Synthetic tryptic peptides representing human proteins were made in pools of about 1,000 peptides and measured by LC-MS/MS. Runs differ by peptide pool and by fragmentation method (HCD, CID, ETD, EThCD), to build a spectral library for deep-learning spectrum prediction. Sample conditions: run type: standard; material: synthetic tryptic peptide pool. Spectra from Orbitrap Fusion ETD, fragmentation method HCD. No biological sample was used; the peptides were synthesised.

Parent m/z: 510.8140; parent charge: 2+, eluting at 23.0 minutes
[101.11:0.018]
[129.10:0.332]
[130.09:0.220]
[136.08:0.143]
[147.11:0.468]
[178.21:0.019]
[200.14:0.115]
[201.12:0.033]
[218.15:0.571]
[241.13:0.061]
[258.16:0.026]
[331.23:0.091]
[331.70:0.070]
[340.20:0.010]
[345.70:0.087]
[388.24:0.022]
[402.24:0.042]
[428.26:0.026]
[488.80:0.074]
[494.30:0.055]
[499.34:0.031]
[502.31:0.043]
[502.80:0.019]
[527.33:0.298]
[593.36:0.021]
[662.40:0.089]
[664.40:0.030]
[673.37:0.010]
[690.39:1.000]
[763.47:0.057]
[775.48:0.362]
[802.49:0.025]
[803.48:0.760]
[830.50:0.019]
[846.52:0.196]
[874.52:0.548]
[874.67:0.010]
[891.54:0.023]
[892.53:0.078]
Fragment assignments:
y1 147.11
y2 218.15
y3 331.23
y4 494.30
y5 593.36
y6 664.40
y7 763.47
b2 258.16
b4 428.26
b5 527.33
b6 690.39
b6++ 345.70
b7 803.48
b7++ 402.24
b8 874.52
y1-H2O 129.10
y1-NH3 130.09
y2-H2O 200.14
y2-NH3 201.12
b2-NH3 241.13
b3-NH3 340.20
b6-NH3 673.37
a5 499.34
a6 662.40
a7 775.48
a8 846.52
immonium K 101.11
immonium Y 136.08
ID: TRVAVYIAK, near certain
Molecular formula: C47H81N13O12